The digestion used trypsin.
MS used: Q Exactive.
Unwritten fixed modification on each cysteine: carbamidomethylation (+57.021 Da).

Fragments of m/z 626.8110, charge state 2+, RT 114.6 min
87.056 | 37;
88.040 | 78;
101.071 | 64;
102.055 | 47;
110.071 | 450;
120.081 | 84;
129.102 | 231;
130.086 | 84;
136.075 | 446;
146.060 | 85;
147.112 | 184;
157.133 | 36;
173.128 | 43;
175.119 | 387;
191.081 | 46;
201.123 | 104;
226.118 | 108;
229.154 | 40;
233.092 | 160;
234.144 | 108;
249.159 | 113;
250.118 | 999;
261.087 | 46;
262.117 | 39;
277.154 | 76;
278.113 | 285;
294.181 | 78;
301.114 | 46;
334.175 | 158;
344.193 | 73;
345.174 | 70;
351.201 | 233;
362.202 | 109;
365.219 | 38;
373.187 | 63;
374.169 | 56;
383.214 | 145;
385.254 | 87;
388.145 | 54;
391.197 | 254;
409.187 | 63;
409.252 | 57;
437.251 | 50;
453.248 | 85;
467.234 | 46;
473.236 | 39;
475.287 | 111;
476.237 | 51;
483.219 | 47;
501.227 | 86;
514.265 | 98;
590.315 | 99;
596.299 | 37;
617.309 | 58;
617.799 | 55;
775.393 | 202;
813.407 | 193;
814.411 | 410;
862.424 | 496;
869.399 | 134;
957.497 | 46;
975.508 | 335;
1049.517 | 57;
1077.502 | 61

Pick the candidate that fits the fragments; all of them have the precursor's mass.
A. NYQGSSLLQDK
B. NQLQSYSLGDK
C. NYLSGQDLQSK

(C)
Matched b and y ions: 3 for A, 1 for B and 10 for C.

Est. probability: 99%
What each peak is: 87.056 is a1, 88.040 is imm(D), 101.071 is imm(Q), 129.102 is y1-H2O, 130.086 is y1-NH3, 136.075 is imm(Y), 147.112 is y1, 173.128 is internal LS-CO, 201.123 is internal LS, 234.144 is y2, 249.159 is internal YL-CO, 250.118 is a2, 261.087 is b2-NH3, 277.154 is internal YL, 278.113 is b2, 301.114 is internal GQD, 344.193 is y3-H2O, 345.174 is y3-NH3, 362.202 is y3, 373.187 is b3-H2O, 374.169 is b3-NH3, 388.145 is internal SGQD, 391.197 is b3, 475.287 is y4, 590.315 is y5, 617.799 is parent-H2O²⁺, 775.393 is y7, 862.424 is y8, 957.497 is y9-H2O, 975.508 is y9